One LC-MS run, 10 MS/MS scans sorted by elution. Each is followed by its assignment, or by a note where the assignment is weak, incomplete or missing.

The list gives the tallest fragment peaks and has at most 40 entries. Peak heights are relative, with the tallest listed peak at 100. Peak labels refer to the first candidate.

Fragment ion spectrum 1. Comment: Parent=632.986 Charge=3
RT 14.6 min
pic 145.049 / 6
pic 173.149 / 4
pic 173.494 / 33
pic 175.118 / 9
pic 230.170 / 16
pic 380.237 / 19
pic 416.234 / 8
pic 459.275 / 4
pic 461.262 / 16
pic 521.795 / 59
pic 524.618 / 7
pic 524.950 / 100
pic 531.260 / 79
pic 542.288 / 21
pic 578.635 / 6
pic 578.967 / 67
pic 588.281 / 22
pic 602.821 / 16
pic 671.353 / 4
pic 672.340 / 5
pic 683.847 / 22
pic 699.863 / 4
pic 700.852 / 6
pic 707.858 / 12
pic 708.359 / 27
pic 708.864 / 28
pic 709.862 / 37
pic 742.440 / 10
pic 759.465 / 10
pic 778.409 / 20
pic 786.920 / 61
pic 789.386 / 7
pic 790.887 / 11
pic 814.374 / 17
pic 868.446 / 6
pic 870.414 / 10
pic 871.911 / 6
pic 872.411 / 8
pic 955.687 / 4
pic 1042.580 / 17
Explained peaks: nothing assigned
Best candidate: unidentified

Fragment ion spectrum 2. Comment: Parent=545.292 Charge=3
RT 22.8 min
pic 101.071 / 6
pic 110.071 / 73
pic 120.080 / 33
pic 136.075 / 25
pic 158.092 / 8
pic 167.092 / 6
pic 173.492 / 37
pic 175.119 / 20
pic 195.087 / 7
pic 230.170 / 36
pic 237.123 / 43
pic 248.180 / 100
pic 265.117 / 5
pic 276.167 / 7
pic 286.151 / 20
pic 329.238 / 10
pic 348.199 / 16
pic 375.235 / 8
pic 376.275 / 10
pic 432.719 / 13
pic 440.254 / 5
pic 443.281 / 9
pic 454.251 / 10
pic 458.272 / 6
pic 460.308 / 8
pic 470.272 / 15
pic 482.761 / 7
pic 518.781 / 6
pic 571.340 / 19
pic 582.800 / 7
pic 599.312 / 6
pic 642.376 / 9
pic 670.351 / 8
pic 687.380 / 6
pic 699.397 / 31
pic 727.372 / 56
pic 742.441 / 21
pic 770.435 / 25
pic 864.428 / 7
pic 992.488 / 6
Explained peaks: {"y1": 175.119, "y7": 864.428, "y7(2+)": 432.719, "y9": 992.488, "b4": 642.376, "b5": 699.397, "b6": 770.435, "y1-NH3": 158.092, "y3-NH3": 286.151, "a6": 742.441, "imm F": 120.080, "tag ion": 230.170}
Best candidate: [+229.1629]-MAPLGAEFREGAR - 35%

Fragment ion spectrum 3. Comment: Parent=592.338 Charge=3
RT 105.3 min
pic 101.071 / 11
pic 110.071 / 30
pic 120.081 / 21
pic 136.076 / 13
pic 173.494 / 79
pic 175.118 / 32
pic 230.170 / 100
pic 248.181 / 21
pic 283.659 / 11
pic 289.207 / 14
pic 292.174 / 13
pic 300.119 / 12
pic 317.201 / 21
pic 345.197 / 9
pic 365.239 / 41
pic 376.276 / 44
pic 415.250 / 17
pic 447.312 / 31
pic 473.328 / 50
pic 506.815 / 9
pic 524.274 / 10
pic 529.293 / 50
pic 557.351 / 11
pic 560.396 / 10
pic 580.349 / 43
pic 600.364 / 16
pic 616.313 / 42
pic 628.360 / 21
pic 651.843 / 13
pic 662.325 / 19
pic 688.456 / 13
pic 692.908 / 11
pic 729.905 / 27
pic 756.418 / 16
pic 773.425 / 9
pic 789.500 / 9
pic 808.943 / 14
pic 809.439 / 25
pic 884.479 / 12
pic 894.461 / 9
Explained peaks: nothing assigned
Best candidate: not identified

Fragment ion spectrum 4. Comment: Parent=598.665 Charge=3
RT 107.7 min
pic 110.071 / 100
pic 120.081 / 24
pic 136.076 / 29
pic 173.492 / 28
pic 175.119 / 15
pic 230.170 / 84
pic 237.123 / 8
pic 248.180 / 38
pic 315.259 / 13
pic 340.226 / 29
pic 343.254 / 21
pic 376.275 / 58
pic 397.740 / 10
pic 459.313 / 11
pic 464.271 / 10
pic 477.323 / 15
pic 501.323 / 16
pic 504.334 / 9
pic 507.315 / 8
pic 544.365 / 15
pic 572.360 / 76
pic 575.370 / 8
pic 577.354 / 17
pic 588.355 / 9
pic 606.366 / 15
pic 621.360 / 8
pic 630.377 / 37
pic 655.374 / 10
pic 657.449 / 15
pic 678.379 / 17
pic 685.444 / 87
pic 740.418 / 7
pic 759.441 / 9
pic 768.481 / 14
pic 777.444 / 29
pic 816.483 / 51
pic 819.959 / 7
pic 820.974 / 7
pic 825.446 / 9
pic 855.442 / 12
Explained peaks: {"y1": 376.275, "y2": 507.315, "y3": 621.360, "y4": 678.379, "b1": 343.254, "b3": 501.323, "b4": 572.360, "b5": 685.444, "b6": 816.483, "a1": 315.259, "a4": 544.365, "a5": 657.449, "imm H": 110.071, "imm Y": 136.076, "tag ion": 230.170}
Best candidate: [+229.1629]-LTGAIMHYGNMK[+229.1629] - 85% or [+229.1629]-LTGAIM[+15.9949]HFGNMK[+229.1629] - 15%
More than one peptide fits the precursor and some of the fragments.

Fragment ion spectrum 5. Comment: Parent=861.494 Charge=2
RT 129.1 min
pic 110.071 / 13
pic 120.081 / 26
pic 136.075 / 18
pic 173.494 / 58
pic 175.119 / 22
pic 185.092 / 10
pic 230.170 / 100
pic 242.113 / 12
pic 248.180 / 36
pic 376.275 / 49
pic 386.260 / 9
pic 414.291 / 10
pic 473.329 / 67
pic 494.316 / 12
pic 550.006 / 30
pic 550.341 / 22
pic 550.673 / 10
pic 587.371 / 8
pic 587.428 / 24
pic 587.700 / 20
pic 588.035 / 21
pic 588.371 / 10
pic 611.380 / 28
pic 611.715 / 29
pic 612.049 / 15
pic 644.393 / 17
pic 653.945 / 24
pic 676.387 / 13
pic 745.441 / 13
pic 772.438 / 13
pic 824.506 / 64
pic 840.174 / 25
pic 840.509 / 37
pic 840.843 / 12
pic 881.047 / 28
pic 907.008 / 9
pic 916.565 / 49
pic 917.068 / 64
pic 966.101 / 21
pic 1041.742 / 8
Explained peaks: nothing assigned
Best candidate: unidentified

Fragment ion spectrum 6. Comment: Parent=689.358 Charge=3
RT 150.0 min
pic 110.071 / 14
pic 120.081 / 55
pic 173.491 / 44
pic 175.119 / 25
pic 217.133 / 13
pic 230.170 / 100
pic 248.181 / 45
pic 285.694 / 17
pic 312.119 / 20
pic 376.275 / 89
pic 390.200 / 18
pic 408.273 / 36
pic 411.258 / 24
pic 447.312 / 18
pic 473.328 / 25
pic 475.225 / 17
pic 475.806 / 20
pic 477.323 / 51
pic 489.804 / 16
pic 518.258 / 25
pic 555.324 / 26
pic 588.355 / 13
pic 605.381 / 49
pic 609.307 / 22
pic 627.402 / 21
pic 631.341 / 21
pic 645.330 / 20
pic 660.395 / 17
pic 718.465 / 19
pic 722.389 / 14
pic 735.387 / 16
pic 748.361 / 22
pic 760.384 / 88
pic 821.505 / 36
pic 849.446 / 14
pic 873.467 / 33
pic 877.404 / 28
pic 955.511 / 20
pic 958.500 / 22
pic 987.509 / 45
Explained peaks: {"y1": 376.275, "y2": 447.312, "b5": 748.361, "b6": 877.404, "tag ion": 230.170}
Best candidate: [+229.1629]-MSGGWELEVNGTEAK[+229.1629] - 65%
Likely also present: [+229.1629]-C[+57.0215]QLEINFNTLQTK[+229.1629] (3+), giving y2 477.323, b2 518.258, y3 605.381, b3 631.341, y4 718.465, b4 760.384, b5 873.467, b6 987.509

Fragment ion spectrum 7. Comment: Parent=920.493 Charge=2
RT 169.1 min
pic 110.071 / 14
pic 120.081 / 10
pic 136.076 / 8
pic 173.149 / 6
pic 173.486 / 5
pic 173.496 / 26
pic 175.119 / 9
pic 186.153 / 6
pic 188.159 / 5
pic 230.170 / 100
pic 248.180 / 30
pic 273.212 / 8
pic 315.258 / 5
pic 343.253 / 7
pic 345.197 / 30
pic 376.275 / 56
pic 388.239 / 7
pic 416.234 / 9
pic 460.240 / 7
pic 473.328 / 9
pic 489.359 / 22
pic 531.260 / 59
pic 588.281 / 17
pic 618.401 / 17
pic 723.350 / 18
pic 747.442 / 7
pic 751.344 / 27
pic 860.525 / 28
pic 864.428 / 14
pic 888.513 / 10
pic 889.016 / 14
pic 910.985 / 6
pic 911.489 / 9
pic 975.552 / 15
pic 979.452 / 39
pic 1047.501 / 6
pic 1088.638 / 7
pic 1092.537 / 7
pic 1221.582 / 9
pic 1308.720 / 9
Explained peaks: {"y1": 376.275, "b1": 345.197, "b2": 416.234, "b4": 588.281, "b5": 751.344, "b6": 864.428, "a2": 388.239, "a5": 723.350, "prec-H2O(2+)": 911.489, "imm Y": 136.076, "tag ion": 230.170}
Best candidate: [+229.1629]-DAGDYLC[+57.0215]VARNK[+229.1629] - 85%

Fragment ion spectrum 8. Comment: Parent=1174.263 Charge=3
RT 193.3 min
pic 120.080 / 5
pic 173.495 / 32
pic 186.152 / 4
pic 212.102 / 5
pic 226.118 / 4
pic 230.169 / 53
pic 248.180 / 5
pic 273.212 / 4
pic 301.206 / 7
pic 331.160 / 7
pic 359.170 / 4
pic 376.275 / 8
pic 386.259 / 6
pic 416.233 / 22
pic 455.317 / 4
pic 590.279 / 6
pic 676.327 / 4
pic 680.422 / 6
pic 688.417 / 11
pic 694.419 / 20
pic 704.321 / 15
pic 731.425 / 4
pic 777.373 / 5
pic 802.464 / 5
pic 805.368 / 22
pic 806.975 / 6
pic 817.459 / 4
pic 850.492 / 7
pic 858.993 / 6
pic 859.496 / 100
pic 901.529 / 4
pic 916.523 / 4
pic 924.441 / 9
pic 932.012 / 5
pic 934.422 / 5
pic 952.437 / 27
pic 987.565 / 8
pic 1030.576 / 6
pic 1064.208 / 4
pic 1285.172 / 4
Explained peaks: nothing assigned
Best candidate: unassigned

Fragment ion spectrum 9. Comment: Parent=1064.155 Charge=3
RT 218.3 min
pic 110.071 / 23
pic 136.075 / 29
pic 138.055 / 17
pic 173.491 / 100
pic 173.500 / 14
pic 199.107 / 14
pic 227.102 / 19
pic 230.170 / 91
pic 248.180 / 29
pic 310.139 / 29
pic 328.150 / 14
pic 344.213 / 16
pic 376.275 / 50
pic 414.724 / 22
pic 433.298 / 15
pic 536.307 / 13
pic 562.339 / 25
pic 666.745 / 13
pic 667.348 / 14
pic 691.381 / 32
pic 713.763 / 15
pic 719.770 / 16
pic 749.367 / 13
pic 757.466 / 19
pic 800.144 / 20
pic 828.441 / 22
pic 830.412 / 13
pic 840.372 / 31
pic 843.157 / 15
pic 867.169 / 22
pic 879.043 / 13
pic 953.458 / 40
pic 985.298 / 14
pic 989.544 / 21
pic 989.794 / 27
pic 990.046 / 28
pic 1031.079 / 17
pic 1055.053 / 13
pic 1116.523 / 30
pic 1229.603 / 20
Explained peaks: nothing assigned
Best candidate: no reliable match

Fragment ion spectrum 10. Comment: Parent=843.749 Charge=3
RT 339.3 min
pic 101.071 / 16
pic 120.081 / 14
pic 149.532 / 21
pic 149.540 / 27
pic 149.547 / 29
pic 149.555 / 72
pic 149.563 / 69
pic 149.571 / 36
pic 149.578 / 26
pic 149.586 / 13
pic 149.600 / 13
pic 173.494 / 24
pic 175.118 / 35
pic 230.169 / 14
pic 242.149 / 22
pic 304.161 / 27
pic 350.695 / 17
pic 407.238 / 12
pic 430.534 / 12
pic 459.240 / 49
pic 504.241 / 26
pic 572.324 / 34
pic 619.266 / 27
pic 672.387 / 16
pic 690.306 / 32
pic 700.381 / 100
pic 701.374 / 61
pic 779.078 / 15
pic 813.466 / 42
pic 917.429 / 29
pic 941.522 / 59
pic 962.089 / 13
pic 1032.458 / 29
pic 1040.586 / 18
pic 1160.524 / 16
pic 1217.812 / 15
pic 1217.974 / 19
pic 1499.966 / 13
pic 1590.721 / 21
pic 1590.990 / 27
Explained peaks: nothing assigned
Best candidate: no reliable match
Several fragments fit a peptide of similar m/z: [+229.1629]-NDLQLQVQAEQDNLADAEER (3+), giving y1 175.118, y2 304.161, b2 459.240, y4 504.241, b3 572.324, y5 619.266, y6 690.306, b4 700.381, b5 813.466, y8 917.429, b6 941.522, y9 1032.458, y10 1160.524

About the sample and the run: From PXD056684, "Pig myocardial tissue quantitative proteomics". The sample derives from Sus scrofa domesticus. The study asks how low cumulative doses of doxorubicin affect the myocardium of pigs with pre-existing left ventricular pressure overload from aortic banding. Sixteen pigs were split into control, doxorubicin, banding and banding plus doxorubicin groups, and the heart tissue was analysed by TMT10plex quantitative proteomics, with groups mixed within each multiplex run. Myocardial proteins were digested with trypsin on 30K filters and labelled with TMT10plex. Peptides were separated on a 50 cm C18 nano-column with a 300 min gradient and analysed on an Orbitrap Fusion by DDA with HCD fragmentation. The sample: strain: Large White; material: myocardial tissue. The protease here was trypsin. Spectra were recorded on Orbitrap Fusion using HCD fragmentation.